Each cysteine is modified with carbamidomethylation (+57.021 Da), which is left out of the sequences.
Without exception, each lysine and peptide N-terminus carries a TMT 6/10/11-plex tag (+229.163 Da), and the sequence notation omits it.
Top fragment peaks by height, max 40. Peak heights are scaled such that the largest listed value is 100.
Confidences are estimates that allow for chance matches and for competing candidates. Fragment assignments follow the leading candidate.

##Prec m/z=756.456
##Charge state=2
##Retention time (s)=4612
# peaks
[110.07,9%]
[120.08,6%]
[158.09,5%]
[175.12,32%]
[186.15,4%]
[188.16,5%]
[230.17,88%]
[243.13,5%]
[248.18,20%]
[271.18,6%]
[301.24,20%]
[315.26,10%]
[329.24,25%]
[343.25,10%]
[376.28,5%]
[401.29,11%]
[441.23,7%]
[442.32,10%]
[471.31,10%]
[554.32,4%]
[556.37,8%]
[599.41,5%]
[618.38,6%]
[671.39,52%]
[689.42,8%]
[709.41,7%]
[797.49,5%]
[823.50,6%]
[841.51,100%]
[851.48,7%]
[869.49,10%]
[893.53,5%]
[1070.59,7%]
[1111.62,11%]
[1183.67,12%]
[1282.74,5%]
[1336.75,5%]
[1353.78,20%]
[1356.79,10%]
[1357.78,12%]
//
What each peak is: 158.09 (y1-17), 175.12 (y1), 230.17 (cleaved tag), 243.13 (internal-LE), 271.18 (y2-17), 301.24 (a1), 329.24 (b1), 401.29 (y3), 441.23 (internal-PTLE), 442.32 (b2), 554.32 (internal-PTLEL), 556.37 (b3), 671.39 (b4), 823.50 (y7-18), 841.51 (y7), 851.48 (b6-18), 869.49 (b6), 1070.59 (y9), 1111.62 (b8), 1183.67 (y10)
ID: VLNDPTLELLR
How sure: confident
Modified residues: only the fixed ones
Elemental formula: C65[13C]4H119N16[15N]O20
Theoretical neutral mass: 1510.8922 Da
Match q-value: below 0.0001
Protein match: Delta-aminolevulinic acid dehydratase (hemB, P43087)
Taxon: Synechococcus elongatus
Neutral mass: 1510.897 Da
Probably mixed in: IQFAIGEKF (2+, m/z 755.96): 471.31 (b2), 618.38 (b3), 689.42 (b4), 709.41 (y4), 893.53 (y6)

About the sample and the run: The sample was prepared from Synechococcus elongatus PCC 7942 = FACHB-805. Experimental condition: strain: PCC 7942; method: TMT labelling, nanoLC-MS/MS Q Exactive HF-X, HCD DDA; mixed conditions: uninduced, 2 h induced, 4 h induced degron system (3 replicates each). Digestion was done with trypsin.